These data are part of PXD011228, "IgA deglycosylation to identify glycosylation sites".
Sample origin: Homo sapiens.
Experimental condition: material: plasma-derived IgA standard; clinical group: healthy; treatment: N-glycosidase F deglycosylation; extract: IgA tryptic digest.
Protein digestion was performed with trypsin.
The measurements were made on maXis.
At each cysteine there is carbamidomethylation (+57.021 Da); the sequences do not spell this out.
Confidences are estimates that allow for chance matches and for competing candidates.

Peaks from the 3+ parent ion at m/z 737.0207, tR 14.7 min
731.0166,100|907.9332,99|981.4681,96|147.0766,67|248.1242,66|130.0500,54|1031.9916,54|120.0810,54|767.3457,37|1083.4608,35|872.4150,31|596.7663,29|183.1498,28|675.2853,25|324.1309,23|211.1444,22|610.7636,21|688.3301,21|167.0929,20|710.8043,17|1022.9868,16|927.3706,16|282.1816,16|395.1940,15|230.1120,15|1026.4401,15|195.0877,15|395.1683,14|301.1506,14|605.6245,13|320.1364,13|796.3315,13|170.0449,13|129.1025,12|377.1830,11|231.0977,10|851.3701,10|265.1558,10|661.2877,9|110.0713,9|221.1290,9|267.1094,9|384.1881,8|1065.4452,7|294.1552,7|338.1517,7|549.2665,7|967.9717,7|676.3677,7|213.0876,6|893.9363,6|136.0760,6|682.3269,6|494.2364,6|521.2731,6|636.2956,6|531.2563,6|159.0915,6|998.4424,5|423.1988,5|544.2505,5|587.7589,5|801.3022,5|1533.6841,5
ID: KGDTFSCMVGHEALPLAFTQ
Estimated confidence: confident
Mods: only the fixed ones
Elemental formula: C97H149N25O30S2
Theoretical neutral mass: 2208.0344 Da
Error: +2.7 ppm
Explained intensity: 84%
Cleavages seen: 15 of 19
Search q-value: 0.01
Neutral mass: 2208.040 Da
Specificity: one end was not made by the enzyme
Labelled peaks:
731.0166,100 [precursor-H2O^3]|907.9332,99 [b17^2]|981.4681,96 [b18^2]|147.0766,67 [y1]|248.1242,66 [y2]|130.0500,54 [y1-NH3]|1031.9916,54 [b19^2]|120.0810,54 [immonium F]|767.3457,37 [b14^2]|1083.4608,35 [b10]|872.4150,31 [b16^2]|596.7663,29 [?]|183.1498,28 [internal LP-CO]|675.2853,25 [b12^2]|324.1309,23 [internal GHE]|211.1444,22 [internal LP]|610.7636,21 [b11^2]|688.3301,21 [?]|167.0929,20 [internal GH-CO]|710.8043,17 [b13^2]|1022.9868,16 [b19-H2O^2]|927.3706,16 [b8]|282.1816,16 [internal ALP]|395.1940,15 [y3]|230.1120,15 [y2-H2O]|1026.4401,15 [b9]|195.0877,15 [internal GH]|395.1683,14 [internal GHEA]|301.1506,14 [b3]|605.6245,13 [?]|320.1364,13 [?]|796.3315,13 [b7]|170.0449,13 [?]|129.1025,12 [?]|377.1830,11 [y3-H2O]|231.0977,10 [y2-NH3]|851.3701,10 [?]|265.1558,10 [?]|661.2877,9 [?]|110.0713,9 [immonium H]|221.1290,9 [?]|267.1094,9 [internal HE]|384.1881,8 [b4-H2O]|1065.4452,7 [b10-H2O]|294.1552,7 [internal VGH]|338.1517,7 [?]|549.2665,7 [b5]|967.9717,7 [?]|676.3677,7 [y6]|213.0876,6 [?]|893.9363,6 [?]|136.0760,6 [?]|682.3269,6 [?]|494.2364,6 [?]|521.2731,6 [a5]|636.2956,6 [b6]|531.2563,6 [b5-H2O]|159.0915,6 [?]|998.4424,5 [a9]|423.1988,5 [internal VGHE]|544.2505,5 [?]|587.7589,5 [?]|801.3022,5 [?]|1533.6841,5 [b14]